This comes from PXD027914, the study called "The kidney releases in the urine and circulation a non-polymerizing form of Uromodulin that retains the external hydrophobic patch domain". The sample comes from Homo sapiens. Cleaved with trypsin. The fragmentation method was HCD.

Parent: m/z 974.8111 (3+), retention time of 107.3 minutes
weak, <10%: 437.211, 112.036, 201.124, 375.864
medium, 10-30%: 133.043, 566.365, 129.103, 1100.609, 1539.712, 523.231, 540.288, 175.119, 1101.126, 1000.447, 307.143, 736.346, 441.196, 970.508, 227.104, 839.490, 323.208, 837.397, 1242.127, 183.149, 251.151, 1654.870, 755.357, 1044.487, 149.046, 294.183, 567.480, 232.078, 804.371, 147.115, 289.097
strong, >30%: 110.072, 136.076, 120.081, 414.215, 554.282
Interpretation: LYHITDQVHLYPIDDVYTGMC[Carbamidomethyl]LQK - 90%
PTMs: carbamidomethylation on C21; Error: +0.8 ppm; Bond coverage: 8 of 23; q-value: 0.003; Species: Homo sapiens; Measured neutral mass: 2921.411 Da; Order not fixed by the main ion series: L1-H3, I4-V8, L10-Y11, P12-V16, G19-Q23
Identified fragments: 110.072 -> imm(H); 136.076 -> imm(Y); 414.215 -> b3; 554.282 -> b9(2+); 133.043 -> imm(C(cam)); 129.103 -> y1-H2O; 1539.712 -> y13; 1000.447 -> y8; 736.346 -> y6; 441.196 -> int(PIDD); 970.508 -> b8; 837.397 -> y7; 251.151 -> int(HI); 147.115 -> y1